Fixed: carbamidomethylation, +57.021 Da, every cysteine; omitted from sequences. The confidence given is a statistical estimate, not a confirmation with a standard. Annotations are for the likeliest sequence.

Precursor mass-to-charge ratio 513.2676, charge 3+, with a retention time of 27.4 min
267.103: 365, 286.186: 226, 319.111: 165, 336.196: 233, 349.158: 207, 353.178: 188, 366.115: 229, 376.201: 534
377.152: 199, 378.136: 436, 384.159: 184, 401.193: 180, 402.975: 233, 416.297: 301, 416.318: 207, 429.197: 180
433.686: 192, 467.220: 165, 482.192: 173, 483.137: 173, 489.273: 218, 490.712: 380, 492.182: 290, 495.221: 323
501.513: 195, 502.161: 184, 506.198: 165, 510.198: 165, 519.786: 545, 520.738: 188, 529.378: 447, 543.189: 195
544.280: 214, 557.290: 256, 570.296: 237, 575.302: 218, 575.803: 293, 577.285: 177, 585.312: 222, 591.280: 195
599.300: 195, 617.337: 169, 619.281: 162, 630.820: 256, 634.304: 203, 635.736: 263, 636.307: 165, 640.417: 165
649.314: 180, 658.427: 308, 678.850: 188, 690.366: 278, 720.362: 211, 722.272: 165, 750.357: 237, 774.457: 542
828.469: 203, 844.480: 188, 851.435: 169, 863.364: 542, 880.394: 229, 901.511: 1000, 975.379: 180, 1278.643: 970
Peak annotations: y2-NH3 (286.19) | b3-H2O (353.18) | y3 (416.30) | internal ADEL (429.20) | y9 2+ (519.79) | y4 (529.38) | y10-H2O 2+ (575.30) | y10-NH3 2+ (575.80) | b5-H2O (619.28) | y5-H2O (640.42) | y5 (658.43) | y7 (844.48) | b8-NH3 (863.36) | b8 (880.39) | y8 (901.51) | y11-NH3 (1278.64)
Peptide: ELQEHGADELLKR (prob. 0.99)
Chemical formula: C65H108N20O23
Precursor error: -5.6 ppm
Share of listed intensity explained: 35%
Bond coverage: 6 of 12
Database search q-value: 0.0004

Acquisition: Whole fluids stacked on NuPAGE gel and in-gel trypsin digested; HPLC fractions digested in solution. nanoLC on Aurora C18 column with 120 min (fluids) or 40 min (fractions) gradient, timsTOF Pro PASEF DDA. enzyme=trypsin. The instrument in this experiment was timsTOF Pro.